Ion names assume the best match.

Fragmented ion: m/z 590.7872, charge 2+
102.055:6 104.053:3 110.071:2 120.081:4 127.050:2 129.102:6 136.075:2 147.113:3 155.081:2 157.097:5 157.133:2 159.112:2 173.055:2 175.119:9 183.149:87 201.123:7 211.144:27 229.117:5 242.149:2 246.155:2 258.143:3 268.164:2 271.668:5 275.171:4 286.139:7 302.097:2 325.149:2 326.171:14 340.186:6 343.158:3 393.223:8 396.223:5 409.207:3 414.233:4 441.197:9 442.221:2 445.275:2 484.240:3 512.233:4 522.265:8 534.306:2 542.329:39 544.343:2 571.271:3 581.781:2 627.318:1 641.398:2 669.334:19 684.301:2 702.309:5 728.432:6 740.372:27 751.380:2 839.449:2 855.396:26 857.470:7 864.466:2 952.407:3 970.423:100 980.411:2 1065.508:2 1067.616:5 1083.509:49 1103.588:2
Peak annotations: 175.12: y1, 246.16: y2, 393.22: y3, 522.27: y4, 669.33: y5, 740.37: y6, 855.40: y7, 970.42: y8, 1083.51: y9, 211.14: b2, 326.17: b3, 441.20: b4, 512.23: b5, 952.41: y8-H2O, 183.15: a2, 484.24: a5, 581.78: prec-H2O(2+), 201.12: internal LD-CO, 229.12: internal LD, 302.10: internal DDA, 102.06: Imm-E, 120.08: Imm-F
Proposed peptides:
1. PLDDAFEFAR | very strong
PTMs: none; Chemical formula: C54H77N13O17; Calculated monoisotopic mass: 1179.5560 Da; Explained intensity: 72%; Observed mass: 1179.560 Da; Residues the ladder does not order: none

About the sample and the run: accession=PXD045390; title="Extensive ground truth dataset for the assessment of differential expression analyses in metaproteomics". Proteins were digested with trypsin. Setup: Orbitrap Exploris 480, HCD.